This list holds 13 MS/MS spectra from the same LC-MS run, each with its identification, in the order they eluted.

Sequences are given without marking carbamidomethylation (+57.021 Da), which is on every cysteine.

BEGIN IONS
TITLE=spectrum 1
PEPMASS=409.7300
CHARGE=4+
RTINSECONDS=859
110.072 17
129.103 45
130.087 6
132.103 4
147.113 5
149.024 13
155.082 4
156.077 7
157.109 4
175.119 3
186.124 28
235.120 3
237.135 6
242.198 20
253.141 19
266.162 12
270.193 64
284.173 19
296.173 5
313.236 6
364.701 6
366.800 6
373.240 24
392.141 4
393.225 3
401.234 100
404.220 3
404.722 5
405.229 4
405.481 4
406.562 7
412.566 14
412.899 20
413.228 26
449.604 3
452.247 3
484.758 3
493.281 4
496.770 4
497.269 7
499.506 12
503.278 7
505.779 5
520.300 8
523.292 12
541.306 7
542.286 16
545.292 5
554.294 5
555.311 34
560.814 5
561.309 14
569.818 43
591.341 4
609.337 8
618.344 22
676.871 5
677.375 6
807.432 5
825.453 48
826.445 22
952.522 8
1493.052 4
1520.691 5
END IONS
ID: RIMPGAGKPHAHVHK
Certainty: 99%
Mass error: -1.9 ppm
Share of listed intensity explained: 79%
Fragment matches:
110.07,imm. H
129.10,y1-H2O
130.09,y1-NH3
147.11,y1
155.08,int. PG
186.12,int. GK
235.12,int. PH
237.14,int. HV
242.20,a2
266.16,y2-H2O
270.19,b2
284.17,y2
296.17,y5++
364.70,y6++
373.24,a3
401.23,b3
404.72,y7-NH3++
405.23,precursor-H2O++++
405.48,precursor-NH3++++
412.57,y12+++
412.90,y12+++ isotope
413.23,y7++
497.27,b14+++
503.28,y4-NH3
505.78,y9++
520.30,y4
523.29,b10++
541.31,y10++
542.29,int. PHAHV
555.31,b5
561.31,y11-NH3++
569.82,y11++
591.34,y5
618.34,y12++
676.87,b13++
677.38,b13++ isotope
825.45,y7

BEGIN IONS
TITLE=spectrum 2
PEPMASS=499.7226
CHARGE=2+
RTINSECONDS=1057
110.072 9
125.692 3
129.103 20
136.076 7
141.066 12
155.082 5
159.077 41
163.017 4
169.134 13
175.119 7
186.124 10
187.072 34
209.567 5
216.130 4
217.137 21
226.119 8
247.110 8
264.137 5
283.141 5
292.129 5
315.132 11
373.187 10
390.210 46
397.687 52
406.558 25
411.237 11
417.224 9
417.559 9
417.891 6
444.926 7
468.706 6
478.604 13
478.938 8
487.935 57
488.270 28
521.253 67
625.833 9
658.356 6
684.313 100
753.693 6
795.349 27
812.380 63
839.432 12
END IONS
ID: GEQYMNTR
Certainty: 99%
Mass error: +1.9 ppm
Share of listed intensity explained: 58%
Fragment matches:
136.08,imm. Y
159.08,a2
175.12,y1
187.07,b2
264.14,int. QY-CO
292.13,int. QY
315.13,b3
373.19,y3-NH3
390.21,y3
397.69,y6-H2O++
521.25,y4
684.31,y5
795.35,y6-NH3
812.38,y6

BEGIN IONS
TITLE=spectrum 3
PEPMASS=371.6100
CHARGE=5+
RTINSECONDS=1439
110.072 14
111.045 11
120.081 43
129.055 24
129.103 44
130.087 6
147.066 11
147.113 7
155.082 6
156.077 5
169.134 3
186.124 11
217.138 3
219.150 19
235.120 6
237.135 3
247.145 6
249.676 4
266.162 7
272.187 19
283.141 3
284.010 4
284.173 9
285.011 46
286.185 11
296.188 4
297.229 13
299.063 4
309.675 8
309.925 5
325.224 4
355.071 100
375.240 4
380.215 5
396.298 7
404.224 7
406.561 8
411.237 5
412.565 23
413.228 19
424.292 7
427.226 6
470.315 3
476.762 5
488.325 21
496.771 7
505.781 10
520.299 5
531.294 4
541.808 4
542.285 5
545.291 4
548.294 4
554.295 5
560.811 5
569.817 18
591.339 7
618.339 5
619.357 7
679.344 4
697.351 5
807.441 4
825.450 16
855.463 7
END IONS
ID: AFRIMPGAGKPHAHVHK
Certainty: 90%
Mass error: +7.6 ppm
Share of listed intensity explained: 36%
Fragment matches:
110.07,imm. H
120.08,imm. F
129.10,y1-H2O
130.09,y1-NH3
147.11,y1
266.16,y2-H2O
283.14,int. PGAG
284.17,y2
380.22,y11+++
411.24,int. PGAGK
412.57,y12+++
413.23,y7++
505.78,y9++
520.30,y4
542.29,int. PHAHV
569.82,y11++
591.34,y5
618.34,y12++
679.34,int. PHAHVH
825.45,y7

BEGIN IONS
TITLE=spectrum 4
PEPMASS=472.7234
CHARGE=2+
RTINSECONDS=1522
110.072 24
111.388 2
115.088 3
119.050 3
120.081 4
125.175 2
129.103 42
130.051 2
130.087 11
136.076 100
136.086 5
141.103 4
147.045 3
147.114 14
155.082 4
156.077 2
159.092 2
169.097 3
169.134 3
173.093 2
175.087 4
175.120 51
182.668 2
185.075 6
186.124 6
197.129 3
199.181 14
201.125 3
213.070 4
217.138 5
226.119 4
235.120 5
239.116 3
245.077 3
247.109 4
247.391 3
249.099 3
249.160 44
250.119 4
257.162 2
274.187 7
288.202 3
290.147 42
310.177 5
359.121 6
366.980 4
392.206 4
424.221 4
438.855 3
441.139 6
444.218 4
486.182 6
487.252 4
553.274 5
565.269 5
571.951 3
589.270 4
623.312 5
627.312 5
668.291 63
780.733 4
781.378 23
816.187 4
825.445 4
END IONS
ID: YLDENYK
Certainty: 98%
Mass error: +3.7 ppm
Share of listed intensity explained: 50%
Fragment matches:
129.10,y1-H2O
130.09,y1-NH3
136.08,imm. Y
147.11,y1
245.08,int. DE
249.16,a2
310.18,y2
359.12,int. DEN
424.22,y3
668.29,y5
781.38,y6

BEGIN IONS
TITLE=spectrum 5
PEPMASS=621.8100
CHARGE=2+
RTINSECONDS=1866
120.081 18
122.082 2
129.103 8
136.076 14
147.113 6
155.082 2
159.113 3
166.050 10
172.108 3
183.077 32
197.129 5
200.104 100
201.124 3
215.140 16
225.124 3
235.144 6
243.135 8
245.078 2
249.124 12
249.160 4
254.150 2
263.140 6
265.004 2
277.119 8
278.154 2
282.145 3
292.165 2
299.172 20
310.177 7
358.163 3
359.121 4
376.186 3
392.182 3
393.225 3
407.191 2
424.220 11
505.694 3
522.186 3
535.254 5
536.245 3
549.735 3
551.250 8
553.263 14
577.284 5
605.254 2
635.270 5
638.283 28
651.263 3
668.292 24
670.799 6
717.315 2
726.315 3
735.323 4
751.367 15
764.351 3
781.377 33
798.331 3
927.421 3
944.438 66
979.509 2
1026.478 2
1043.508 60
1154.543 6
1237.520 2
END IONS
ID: (+43.01)-RVYLDENYK
Certainty: 99%
Mass error: +1.1 ppm
Share of listed intensity explained: 42%
Fragment matches:
129.10,y1-H2O
136.08,imm. Y
147.11,y1
292.17,y2-H2O
310.18,y2
358.16,int. LDE
359.12,int. DEN
392.18,int. YLD
407.19,y3-NH3
424.22,y3
522.19,int. DENY
535.25,y4-H2O
553.26,y4
651.26,y5-NH3
668.29,y5
764.35,y6-NH3
781.38,y6
944.44,y7
1026.48,y8-NH3
1043.51,y8

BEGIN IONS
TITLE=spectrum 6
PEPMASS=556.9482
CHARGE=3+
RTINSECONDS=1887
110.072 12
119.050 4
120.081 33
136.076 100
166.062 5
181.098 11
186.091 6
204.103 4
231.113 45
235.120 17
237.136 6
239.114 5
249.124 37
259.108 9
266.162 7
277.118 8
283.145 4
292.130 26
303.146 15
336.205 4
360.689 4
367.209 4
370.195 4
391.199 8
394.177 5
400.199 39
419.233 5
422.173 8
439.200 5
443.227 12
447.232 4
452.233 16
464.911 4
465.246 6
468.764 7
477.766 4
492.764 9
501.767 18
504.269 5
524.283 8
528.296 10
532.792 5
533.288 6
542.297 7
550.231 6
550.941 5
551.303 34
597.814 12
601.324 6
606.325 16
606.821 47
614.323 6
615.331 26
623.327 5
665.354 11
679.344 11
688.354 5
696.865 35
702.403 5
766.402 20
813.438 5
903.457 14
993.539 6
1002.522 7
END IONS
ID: EFYQVVHTHKPHF
Certainty: 99%
Mass error: +1.1 ppm
Share of listed intensity explained: 78%
Fragment matches:
110.07,imm. H
120.08,imm. F
136.08,imm. Y
235.12,int. PH
237.14,int. VH
239.11,int. HT
249.12,a2
259.11,b2-H2O
266.16,int. HK
277.12,b2
292.13,int. YQ
303.15,y2
336.21,int. VVH
367.21,int. THK
391.20,int. YQV
400.20,y3
422.17,b3-H2O
439.20,int. FYQ
443.23,y7-H2O++
452.23,y7++
464.91,y11+++
465.25,y11+++ isotope
492.76,y8-H2O++
501.77,y8++
504.27,int. HTHK
528.30,y4
542.30,y9-H2O++
550.23,b4-H2O
550.94,precursor-H2O+++
551.30,y9++
606.33,y10-H2O++
606.82,y10-NH3++
615.33,y10++
665.35,y5
688.35,y11-NH3++
696.87,y11++
766.40,y6
903.46,y7
1002.52,y8

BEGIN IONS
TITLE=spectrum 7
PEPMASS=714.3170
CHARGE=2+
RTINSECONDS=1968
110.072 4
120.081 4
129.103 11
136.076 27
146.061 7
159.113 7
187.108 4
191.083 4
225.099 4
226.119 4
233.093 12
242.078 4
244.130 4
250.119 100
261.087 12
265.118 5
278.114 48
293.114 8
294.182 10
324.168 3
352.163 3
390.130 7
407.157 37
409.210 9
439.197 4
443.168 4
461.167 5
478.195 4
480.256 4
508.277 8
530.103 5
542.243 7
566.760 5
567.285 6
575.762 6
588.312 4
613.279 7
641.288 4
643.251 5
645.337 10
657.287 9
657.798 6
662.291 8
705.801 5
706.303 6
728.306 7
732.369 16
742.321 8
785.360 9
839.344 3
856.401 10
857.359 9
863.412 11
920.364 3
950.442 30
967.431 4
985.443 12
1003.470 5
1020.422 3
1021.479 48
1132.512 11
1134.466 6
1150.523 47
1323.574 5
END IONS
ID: NYEASMSHVDKF
Certainty: 99%
Mass error: +0.5 ppm
Share of listed intensity explained: 73%
Fragment matches:
110.07,imm. H
120.08,imm. F
136.08,imm. Y
225.10,int. SH
244.13,int. DK
250.12,a2
261.09,b2-NH3
265.12,int. YE-CO
278.11,b2
293.11,int. YE
294.18,y2
324.17,int. SHV
352.16,int. HVD
390.13,b3-NH3
407.16,b3
409.21,y3
439.20,int. SHVD
443.17,int. SMSH
461.17,b4-NH3
478.20,b4
480.26,int. HVDK
508.28,y4
566.76,y10-H2O++
575.76,y10++
645.34,y5
705.80,precursor-NH3++
706.30,precursor-NH3++ isotope
732.37,y6
863.41,y7
920.36,b8
950.44,y8
1003.47,y9-H2O
1021.48,y9
1132.51,y10-H2O
1150.52,y10

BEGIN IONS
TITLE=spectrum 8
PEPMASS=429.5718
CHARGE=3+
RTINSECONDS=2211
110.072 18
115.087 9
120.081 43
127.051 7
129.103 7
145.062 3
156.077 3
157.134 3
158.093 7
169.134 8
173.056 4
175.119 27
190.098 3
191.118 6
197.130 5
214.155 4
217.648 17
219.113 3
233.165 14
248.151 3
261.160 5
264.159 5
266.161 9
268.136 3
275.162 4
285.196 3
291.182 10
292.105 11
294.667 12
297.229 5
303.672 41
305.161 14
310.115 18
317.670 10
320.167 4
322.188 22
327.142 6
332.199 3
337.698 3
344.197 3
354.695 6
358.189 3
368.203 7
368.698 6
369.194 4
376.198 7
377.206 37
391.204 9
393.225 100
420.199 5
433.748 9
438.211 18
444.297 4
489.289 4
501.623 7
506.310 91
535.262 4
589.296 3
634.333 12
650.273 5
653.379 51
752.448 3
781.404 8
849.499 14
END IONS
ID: GDHKPVFLAFR
Certainty: 99%
Mass error: +0.3 ppm
Share of listed intensity explained: 70%
Fragment matches:
110.07,imm. H
120.08,imm. F
145.06,a2
158.09,y1-NH3
169.13,int. PV-CO
173.06,b2
175.12,y1
191.12,int. AF-CO
197.13,int. PV
219.11,int. AF
233.17,int. FL-CO
261.16,int. FL
266.16,int. HK
268.14,b5++
292.11,b3-H2O
305.16,y2-NH3
310.12,b3
317.67,b6++
322.19,y2
332.20,int. FLA
344.20,int. PVF
376.20,y3-NH3
391.20,b7++
393.23,y3
420.20,b4-H2O
438.21,b4
506.31,y4
535.26,b5
634.33,b6
653.38,y5
752.45,y6
781.40,b7
849.50,y7

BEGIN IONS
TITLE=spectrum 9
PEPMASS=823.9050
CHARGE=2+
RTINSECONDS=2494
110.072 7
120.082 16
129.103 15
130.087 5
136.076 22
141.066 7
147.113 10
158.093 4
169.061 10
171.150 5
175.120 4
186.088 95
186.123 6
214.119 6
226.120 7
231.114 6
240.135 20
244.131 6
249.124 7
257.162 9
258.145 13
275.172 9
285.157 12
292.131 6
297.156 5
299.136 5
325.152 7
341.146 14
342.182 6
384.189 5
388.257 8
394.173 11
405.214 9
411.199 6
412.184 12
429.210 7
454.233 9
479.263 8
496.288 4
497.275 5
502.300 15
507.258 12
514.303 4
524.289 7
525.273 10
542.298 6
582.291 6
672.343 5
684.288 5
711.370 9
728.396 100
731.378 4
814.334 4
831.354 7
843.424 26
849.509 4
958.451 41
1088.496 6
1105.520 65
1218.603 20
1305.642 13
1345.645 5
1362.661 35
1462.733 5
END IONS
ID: ANVGSLFDDPENLQK
Certainty: 99%
Mass error: +0.4 ppm
Share of listed intensity explained: 80%
Fragment matches:
120.08,imm. F
129.10,y1-H2O
130.09,y1-NH3
147.11,y1
158.09,a2
169.06,b2-NH3
186.09,b2
186.12,int. NV-CO
214.12,int. NV
226.12,int. VGS-H2O
244.13,int. VGS
257.16,a3
258.15,y2-NH3
275.17,y2
285.16,b3
325.15,b4-NH3
341.15,int. PEN
342.18,b4
388.26,y3
405.21,int. GSLF
411.20,b5-H2O
412.18,b5-NH3
429.21,b5
454.23,int. PENL
502.30,y4
514.30,a6
524.29,b6-H2O
525.27,b6-NH3
542.30,b6
582.29,int. PENLQ
672.34,b7-NH3
711.37,y6-NH3
728.40,y6
843.42,y7
958.45,y8
1088.50,y9-NH3
1105.52,y9
1218.60,y10
1305.64,y11
1362.66,y12

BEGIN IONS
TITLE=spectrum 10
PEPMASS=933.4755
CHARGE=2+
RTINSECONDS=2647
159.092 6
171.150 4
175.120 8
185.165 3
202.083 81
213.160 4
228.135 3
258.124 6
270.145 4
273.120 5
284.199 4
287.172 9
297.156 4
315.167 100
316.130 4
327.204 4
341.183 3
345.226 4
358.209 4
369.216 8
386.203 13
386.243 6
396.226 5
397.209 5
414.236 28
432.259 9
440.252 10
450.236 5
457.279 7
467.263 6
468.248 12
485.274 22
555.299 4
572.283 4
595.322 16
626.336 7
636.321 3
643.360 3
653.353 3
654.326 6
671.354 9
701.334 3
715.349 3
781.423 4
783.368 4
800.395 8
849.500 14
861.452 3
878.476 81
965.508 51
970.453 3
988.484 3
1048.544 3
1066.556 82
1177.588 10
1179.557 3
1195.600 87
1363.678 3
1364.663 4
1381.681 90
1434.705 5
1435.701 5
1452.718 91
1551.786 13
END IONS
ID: SNLVAWETSPSVYSGIR
Certainty: 99%
Mass error: +2.4 ppm
Share of listed intensity explained: 90%
Fragment matches:
159.09,imm. W
175.12,y1
185.17,int. LV-CO
202.08,b2
213.16,int. LV
228.14,int. NL
258.12,int. AW
284.20,int. LVA
287.17,a3
297.16,b3-H2O
315.17,b3
316.13,int. WE
327.20,int. NLV
345.23,y3
386.24,a4
396.23,b4-H2O
397.21,b4-NH3
414.24,b4
432.26,y4
457.28,a5
467.26,b5-H2O
468.25,b5-NH3
485.27,b5
595.32,y5
643.36,a6
654.33,b6-NH3
671.35,b6
781.42,y7
783.37,b7-NH3
800.40,b7
861.45,y8-NH3
878.48,y8
965.51,y9
988.48,b9
1048.54,y10-H2O
1066.56,y10
1177.59,y11-H2O
1195.60,y11
1363.68,y12-H2O
1364.66,y12-NH3
1381.68,y12
1434.71,b13
1435.70,y13-NH3
1452.72,y13
1551.79,y14

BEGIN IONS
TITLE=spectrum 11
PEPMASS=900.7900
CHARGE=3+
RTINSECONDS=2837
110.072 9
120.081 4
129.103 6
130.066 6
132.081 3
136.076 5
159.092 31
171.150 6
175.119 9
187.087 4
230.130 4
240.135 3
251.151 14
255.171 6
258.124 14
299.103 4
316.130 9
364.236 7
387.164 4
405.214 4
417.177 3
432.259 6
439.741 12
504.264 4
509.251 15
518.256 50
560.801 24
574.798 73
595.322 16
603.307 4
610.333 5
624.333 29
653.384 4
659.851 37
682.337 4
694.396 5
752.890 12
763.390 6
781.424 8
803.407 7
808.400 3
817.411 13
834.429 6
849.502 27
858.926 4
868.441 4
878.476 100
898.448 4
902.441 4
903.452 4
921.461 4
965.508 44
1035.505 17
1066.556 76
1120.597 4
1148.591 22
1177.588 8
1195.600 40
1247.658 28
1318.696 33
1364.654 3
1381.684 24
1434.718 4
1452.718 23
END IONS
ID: IHLFHDASNLVAWETSPSVYSGIR via the M+1 peak
Certainty: 90%
Share of listed intensity explained: 87%
Fragment matches:
110.07,imm. H
120.08,imm. F
136.08,imm. Y
159.09,imm. W
175.12,y1
230.13,int. AW-CO
251.15,b2
258.12,int. AW
316.13,int. WE
364.24,b3
417.18,int. WET
432.26,y4
439.74,y8++
509.25,b9-H2O++
518.26,b9++
574.80,b10++
595.32,y5
624.33,b11++
659.85,b12++
682.34,y12-H2O++
694.40,y6
752.89,b13++
763.39,b6
781.42,y7
808.40,b14-H2O++
817.41,b14++
834.43,b7
858.93,b15-H2O++
878.48,y8
902.44,b16-H2O++
903.45,b8-H2O
921.46,b8
965.51,y9
1035.51,b9
1066.56,y10
1120.60,a10
1148.59,b10
1177.59,y11-H2O
1195.60,y11
1247.66,b11
1318.70,b12
1364.65,y12-NH3
1381.68,y12
1434.72,y13-H2O
1452.72,y13

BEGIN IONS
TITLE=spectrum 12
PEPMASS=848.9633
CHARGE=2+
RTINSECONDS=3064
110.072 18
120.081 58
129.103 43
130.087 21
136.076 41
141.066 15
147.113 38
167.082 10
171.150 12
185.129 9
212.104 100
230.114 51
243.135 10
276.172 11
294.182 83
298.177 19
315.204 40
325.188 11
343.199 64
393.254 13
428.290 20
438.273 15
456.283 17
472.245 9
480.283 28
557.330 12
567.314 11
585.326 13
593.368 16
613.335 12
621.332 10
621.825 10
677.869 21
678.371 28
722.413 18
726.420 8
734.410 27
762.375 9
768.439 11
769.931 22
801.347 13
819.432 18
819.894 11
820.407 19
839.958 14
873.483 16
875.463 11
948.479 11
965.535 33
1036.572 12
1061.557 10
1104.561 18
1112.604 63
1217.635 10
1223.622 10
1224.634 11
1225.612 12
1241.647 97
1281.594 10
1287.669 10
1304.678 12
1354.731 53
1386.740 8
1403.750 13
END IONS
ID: GTALLEFDKELSVFK
Certainty: 99%
Mass error: +2.2 ppm
Share of listed intensity explained: 76%
Fragment matches:
120.08,imm. F
129.10,y1-H2O
130.09,y1-NH3
141.07,b2-H2O
147.11,y1
185.13,int. AL
212.10,b3-H2O
230.11,b3
243.14,int. LE
276.17,y2-H2O
294.18,y2
315.20,a4
325.19,b4-H2O
343.20,b4
393.25,y3
428.29,a5
438.27,b5-H2O
456.28,b5
480.28,y4
557.33,a6
567.31,b6-H2O
585.33,b6
593.37,y5
621.33,y10++
677.87,y11++
678.37,y11++ isotope
722.41,y6
734.41,y12++
769.93,y13++
839.96,precursor-H2O++
965.54,y8
1104.56,b10
1112.60,y9
1241.65,y10
1304.68,b12
1354.73,y11
1403.75,b13

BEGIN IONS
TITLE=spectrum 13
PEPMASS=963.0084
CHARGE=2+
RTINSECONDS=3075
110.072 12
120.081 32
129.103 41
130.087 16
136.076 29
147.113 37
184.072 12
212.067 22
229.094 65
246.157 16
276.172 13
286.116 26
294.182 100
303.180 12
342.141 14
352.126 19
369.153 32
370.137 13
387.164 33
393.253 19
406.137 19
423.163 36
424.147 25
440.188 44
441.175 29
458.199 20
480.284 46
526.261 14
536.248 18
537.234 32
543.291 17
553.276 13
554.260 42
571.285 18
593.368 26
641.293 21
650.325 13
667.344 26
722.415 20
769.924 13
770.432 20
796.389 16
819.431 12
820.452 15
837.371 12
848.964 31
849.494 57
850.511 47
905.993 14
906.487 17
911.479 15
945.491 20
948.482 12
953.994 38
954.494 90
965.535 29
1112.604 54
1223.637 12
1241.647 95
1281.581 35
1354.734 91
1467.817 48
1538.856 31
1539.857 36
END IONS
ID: NNGTALLEFDKELSVFK
Certainty: 99%
Mass error: +4.2 ppm
Share of listed intensity explained: 74%
Fragment matches:
120.08,imm. F
129.10,y1-H2O
130.09,y1-NH3
147.11,y1
212.07,b2-NH3
229.09,b2
276.17,y2-H2O
286.12,b3
294.18,y2
369.15,b4-H2O
370.14,b4-NH3
387.16,b4
393.25,y3
440.19,b5-H2O
441.18,b5-NH3
458.20,b5
480.28,y4
543.29,a6
553.28,b6-H2O
554.26,b6-NH3
571.29,b6
593.37,y5
667.34,b7-NH3
722.42,y6
769.92,y13++
770.43,y13++ isotope
796.39,b8-NH3
820.45,y14++
848.96,y15++
850.51,y7
905.99,y16++
906.49,y16++ isotope
954.49,precursor-NH3++
965.54,y8
1112.60,y9
1223.64,y10-H2O
1241.65,y10
1354.73,y11
1467.82,y12
1538.86,y13
1539.86,y13 isotope

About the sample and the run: Species of origin: Homo sapiens. The experiment used HCD for fragmentation.